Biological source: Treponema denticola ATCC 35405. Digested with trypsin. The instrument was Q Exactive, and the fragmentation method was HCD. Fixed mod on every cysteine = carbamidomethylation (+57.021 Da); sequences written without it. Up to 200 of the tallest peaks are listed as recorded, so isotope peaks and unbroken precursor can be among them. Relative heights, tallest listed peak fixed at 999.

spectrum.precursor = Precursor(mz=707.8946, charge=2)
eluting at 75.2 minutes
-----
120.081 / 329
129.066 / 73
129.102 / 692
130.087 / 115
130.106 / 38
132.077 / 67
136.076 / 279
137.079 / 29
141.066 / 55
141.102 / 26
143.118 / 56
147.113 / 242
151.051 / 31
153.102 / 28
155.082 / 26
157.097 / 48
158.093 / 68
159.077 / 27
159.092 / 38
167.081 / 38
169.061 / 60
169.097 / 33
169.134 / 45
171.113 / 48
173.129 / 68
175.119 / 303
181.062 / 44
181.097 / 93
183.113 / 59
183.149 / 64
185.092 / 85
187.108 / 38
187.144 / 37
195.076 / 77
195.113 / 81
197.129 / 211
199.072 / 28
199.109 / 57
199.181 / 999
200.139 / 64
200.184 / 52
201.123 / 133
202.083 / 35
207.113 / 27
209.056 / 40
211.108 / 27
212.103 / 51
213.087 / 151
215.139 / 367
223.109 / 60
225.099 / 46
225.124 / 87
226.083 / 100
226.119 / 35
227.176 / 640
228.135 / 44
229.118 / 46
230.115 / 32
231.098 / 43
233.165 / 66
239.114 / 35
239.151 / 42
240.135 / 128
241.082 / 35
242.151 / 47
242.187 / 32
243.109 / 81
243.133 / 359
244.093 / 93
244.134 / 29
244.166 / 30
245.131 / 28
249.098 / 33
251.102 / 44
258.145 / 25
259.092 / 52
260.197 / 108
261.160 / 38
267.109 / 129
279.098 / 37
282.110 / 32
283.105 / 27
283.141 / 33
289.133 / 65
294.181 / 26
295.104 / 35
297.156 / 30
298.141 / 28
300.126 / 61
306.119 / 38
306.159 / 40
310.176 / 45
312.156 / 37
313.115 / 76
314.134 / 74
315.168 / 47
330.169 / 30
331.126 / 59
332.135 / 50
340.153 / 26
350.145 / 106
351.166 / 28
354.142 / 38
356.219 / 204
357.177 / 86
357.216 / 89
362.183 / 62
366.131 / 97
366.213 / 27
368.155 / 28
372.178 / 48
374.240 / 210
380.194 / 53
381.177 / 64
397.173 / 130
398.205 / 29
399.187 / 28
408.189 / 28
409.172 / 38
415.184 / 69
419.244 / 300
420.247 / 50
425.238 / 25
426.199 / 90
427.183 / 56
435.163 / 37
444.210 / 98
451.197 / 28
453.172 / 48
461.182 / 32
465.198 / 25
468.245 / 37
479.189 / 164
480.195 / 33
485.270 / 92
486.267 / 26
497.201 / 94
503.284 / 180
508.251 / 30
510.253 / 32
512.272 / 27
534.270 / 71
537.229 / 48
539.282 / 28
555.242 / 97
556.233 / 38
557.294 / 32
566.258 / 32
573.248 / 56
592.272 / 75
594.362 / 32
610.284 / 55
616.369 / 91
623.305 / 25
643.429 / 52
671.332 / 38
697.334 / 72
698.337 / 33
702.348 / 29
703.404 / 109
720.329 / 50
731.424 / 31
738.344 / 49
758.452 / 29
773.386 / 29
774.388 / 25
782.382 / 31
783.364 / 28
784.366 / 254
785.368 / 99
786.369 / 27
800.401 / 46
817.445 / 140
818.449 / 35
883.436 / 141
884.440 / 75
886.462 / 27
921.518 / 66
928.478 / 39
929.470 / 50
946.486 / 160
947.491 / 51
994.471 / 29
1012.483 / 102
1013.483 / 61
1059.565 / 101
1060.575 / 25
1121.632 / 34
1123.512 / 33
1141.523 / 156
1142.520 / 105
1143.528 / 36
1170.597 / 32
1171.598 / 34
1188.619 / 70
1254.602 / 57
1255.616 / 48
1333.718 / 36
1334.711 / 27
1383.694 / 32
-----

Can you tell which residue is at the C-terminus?
Lysine, symbol K.

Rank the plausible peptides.
LLEIENSLENLK [99%]

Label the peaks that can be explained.
ion	m/z
a2	199.18
y1-H2O	129.10
b2	227.18
y1	147.11
y3	374.24
b3	356.22
y4	503.28
y8	946.49
y7	817.45
y1-NH3	130.09
y6	703.40
y2	260.20
y9	1059.57
internal IENS	444.21
y4-H2O	485.27
y5	616.37
y3-NH3	357.22
internal IEN	357.18
internal ENS-H2O	313.12
y10	1188.62
internal ENS	331.13
a2 iso1	200.18
y8 iso1	947.49
internal EIE	372.18
internal NSL	315.17
y8-H2O	928.48
y1-H2O iso1	130.11
internal SLE-H2O	312.16
y7 iso1	818.45
y10-H2O iso1	1171.60
y2-H2O	242.19
y10-H2O	1170.60
internal SLE	330.17
internal NSL-H2O	297.16
y9 iso1	1060.58

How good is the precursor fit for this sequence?
Error in ppm: +2.2 (calculated m/z 707.8930).

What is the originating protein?
DUF4139 domain-containing protein (TDE_2671, Q73JA4), residues 611 to 622.